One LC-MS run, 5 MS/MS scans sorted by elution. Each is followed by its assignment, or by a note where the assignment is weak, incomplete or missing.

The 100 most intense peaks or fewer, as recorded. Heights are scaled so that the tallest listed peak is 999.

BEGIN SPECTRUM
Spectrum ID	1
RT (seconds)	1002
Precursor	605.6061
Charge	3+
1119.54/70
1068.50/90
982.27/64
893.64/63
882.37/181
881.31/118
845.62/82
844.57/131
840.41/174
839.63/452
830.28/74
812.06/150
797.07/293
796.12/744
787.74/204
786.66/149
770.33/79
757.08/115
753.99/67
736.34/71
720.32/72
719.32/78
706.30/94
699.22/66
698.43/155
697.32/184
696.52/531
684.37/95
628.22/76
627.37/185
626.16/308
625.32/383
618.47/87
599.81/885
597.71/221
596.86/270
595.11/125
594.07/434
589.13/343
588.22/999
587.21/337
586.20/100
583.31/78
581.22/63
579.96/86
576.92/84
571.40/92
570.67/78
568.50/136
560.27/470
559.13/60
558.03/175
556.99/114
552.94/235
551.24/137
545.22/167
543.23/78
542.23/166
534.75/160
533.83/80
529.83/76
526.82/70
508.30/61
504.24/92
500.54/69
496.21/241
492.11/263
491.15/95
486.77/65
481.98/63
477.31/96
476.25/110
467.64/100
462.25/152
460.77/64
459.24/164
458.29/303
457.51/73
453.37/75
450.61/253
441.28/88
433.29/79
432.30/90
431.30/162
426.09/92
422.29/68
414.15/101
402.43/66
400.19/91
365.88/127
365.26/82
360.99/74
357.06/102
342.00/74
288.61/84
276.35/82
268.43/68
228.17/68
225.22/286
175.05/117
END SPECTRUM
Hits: {"HSGSGHGQ(deam)GQGQAGHQQR": "about even", "HSGSGHGQGQ(deam)GQAGHQQR": "less likely"}
The peaks do not settle the modification site.
Annotation, taking the likeliest candidate: 175.05: y1, 431.30: y3, 568.50: y4, 625.32: y5, 696.52: y6, 533.83: y10(2+), 796.12: y16(2+), 839.63: y17(2+), 225.22: b2, 426.09: b5, 467.64: b10(2+), 496.21: b11(2+), 1119.54: b12, 757.08: b16(2+), 545.22: b6-H2O, 812.06: b17-H2O(2+), 560.27: b12(2+) or y17(3+), 599.81: p-H2O(3+), 697.32: y6+i

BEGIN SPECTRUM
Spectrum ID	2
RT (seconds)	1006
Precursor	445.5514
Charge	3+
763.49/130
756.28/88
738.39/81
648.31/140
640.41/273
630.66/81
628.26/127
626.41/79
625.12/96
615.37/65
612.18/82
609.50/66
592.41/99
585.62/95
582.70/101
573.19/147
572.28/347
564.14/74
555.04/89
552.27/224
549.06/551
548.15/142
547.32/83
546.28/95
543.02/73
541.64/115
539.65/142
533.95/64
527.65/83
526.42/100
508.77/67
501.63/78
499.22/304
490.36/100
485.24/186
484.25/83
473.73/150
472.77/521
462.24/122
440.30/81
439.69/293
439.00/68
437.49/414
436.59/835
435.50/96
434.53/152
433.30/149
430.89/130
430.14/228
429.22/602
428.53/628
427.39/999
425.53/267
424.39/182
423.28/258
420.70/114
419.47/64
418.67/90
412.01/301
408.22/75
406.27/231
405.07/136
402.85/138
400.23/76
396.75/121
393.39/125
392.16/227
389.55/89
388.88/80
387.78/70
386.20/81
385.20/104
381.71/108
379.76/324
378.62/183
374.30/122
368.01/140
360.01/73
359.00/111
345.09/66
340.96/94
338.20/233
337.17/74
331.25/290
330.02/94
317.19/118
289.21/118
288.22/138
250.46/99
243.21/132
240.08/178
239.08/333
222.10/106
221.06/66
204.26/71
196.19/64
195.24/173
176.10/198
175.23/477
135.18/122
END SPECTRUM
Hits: {"THVSGSGHSSSTGK(+6)": "almost certain"}
Elemental formula: C46[13C]6H85N19O22
Calculated monoisotopic mass: 1333.6318 Da
Matched intensity: 20%
Species: Mus musculus
Annotation: 485.24: y5, 572.28: y6, 427.39: y9(2+), 499.22: y11(2+), 549.06: y12(2+), 412.01: y13(3+), 239.08: b2, 338.20: b3, 626.41: b7, 221.06: b2-H2O, 573.19: y6+i

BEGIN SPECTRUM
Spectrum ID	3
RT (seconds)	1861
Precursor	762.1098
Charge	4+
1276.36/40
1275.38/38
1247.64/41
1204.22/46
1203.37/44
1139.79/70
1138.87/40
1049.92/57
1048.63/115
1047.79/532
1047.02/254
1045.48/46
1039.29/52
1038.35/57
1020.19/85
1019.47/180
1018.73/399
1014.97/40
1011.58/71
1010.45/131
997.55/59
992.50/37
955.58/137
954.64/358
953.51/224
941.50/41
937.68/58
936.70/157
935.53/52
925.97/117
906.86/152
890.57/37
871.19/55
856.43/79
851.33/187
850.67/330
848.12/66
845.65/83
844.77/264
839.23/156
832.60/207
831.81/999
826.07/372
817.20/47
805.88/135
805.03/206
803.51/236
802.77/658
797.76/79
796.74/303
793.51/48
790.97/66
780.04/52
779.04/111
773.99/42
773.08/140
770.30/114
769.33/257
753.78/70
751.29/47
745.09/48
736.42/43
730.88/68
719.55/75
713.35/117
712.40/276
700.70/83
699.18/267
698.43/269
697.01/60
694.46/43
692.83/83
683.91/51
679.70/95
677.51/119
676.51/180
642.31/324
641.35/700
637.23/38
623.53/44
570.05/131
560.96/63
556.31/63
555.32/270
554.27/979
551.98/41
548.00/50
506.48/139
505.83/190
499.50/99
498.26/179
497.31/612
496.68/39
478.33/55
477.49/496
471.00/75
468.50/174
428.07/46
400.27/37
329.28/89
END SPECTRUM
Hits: {"GHRGFSGLQGPP(ox)GSP(ox)GSP(ox)GEQGPSGASGPAGPR": "more likely than not"}
Annotation: 329.28: y3, 400.27: y4, 497.31: y5, 554.27: y6, 641.35: y7, 712.40: y8, 769.33: y9, 856.43: y10, 953.51: y11, 477.49: y11(2+), 1010.45: y12, 505.83: y12(2+), 570.05: y13(2+), 719.55: y16(2+), 848.12: y19(2+), 997.55: b10, 676.51: b14(2+), 805.03: b17(2+), 954.64: b20(2+), 1018.73: b21(2+), 1047.02: b22(2+), 779.04: b25(3+), 802.77: b26(3+), 831.81: b27(3+), 850.67: b28(3+), 694.46: y8-H2O, 935.53: y11-H2O, 992.50: y12-H2O, 1247.64: b13-NH3, 498.26: y5+i, 713.35: y8+i, 770.30: y9+i, 1011.58: y12+i

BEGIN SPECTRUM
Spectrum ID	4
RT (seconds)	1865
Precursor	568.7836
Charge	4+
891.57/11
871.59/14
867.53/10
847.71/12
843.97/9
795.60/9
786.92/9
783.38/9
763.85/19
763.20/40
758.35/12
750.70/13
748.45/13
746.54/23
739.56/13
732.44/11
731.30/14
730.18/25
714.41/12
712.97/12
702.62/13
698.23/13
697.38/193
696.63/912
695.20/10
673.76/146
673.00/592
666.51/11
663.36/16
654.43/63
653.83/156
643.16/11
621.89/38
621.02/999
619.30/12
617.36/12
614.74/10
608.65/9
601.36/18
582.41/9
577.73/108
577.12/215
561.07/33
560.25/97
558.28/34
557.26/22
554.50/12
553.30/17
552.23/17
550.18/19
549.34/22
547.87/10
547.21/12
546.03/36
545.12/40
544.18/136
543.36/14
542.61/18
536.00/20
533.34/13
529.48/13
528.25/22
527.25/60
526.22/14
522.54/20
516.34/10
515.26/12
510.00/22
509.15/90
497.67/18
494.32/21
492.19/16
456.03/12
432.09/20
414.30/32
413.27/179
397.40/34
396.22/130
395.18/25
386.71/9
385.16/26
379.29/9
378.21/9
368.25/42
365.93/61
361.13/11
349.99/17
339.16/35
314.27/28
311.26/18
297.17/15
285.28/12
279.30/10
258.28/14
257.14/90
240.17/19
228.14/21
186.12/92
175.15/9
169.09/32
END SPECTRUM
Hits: {"GQAGVMGFPGPKGTAGEP(ox)GKAGER": "highly likely"}
Elemental formula: C96H154N30O32S
Calculated monoisotopic mass: 2271.1066 Da
Matched intensity: 70%
Species: Mus musculus
Annotation: 432.09: y4, 560.25: y5, 494.32: y10(2+), 509.15: y16(3+), 577.12: y18(3+), 621.02: y19(3+), 653.83: y20(3+), 673.00: y21(3+), 696.63: y22(3+), 186.12: b2, 257.14: b3, 314.27: b4, 413.27: b5, 544.18: b6, 169.09: b2-NH3, 395.18: b5-H2O, 396.22: b5-NH3, 527.25: b6-NH3, 397.40: b5-NH3+i, 528.25: b6-NH3+i, 545.12: b6+i, 561.07: y5+i

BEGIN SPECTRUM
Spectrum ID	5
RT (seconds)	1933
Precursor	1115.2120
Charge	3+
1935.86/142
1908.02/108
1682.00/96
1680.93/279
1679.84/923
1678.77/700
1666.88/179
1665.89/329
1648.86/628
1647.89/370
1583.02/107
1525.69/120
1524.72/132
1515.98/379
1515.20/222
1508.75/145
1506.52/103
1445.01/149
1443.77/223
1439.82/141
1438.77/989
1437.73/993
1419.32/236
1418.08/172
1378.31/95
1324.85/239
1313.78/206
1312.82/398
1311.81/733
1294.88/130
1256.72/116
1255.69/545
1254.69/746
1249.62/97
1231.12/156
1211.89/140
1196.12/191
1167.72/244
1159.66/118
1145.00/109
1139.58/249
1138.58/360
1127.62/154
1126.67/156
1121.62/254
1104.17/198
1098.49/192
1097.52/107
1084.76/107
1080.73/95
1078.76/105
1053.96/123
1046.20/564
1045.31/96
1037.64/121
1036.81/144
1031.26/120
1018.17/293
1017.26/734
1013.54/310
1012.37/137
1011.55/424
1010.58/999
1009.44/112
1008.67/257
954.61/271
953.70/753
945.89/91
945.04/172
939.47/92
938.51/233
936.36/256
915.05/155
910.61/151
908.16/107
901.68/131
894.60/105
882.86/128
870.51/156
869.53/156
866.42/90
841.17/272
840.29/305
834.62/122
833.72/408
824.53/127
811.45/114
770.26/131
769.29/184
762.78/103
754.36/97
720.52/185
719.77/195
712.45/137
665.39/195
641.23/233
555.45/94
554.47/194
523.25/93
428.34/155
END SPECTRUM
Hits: no peptide assigned

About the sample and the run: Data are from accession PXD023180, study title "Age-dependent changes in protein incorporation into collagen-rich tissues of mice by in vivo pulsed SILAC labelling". Species sampled: Mus musculus. Recorded for this sample: treatment: pulsed SILAC heavy lysine diet. Peptides were generated by digestion with trypsin. Fragmentation by CID. Fragment tolerance: 0.5 m/z.